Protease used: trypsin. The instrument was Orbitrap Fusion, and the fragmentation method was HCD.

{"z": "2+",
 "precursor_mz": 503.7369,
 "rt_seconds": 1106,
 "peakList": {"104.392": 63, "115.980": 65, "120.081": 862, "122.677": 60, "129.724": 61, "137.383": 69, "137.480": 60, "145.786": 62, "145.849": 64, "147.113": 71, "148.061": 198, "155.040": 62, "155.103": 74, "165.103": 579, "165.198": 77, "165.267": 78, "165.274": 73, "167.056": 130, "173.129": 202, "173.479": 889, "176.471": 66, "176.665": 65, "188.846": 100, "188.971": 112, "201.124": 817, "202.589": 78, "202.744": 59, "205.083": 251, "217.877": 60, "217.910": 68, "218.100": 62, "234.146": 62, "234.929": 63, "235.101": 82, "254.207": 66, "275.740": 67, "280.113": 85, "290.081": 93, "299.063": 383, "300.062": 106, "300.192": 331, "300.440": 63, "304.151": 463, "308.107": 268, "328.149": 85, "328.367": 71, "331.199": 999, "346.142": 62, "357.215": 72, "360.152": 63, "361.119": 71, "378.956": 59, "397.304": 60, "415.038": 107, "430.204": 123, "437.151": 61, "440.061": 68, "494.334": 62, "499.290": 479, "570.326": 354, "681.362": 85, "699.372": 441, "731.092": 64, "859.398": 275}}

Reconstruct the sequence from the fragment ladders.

Taking the precursor at m/z 503.7369 with its charge of 2+, we get a neutral mass of 1005.459 Da.

Start at 19.018 (water plus a proton) and follow the y series from the C-terminus:
y1 147.113: +128.095 = K
y2 234.146: +87.033 = S
y3 331.199: +97.053 = P
y5 499.290: +168.091 = a gap consistent with A + P
y6 570.326: +71.036 = A
y7 699.372: +129.046 = E
y8 859.398: +160.026 = C(+57.02)
Step from the final y ion to the whole peptide (MH+): 147.07 = F

b series, N-terminal end first, starting from the mass of a proton (1.007):
b2 308.107: +307.100 = a gap consistent with C(+57.02) + F
b3 437.151: +129.044 = E

Result: FC[Carbamidomethyl]EA{168.091}PSK, incomplete where a mass is shown.

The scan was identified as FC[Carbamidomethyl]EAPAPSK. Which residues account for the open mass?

Gap 168.091 -> PA (168.090)
The peptide's calculated mass is 1005.459 Da.

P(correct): 99%
Annotation:
mz,ion
147.11,y1
234.15,y2
331.20,y3
499.29,y5
570.33,y6
699.37,y7
859.40,y8
430.20,y8++
308.11,b2
437.15,b3
681.36,y7-H2O
280.11,a2
361.12,internal C[Carbamidomethyl]EA
120.08,imm. F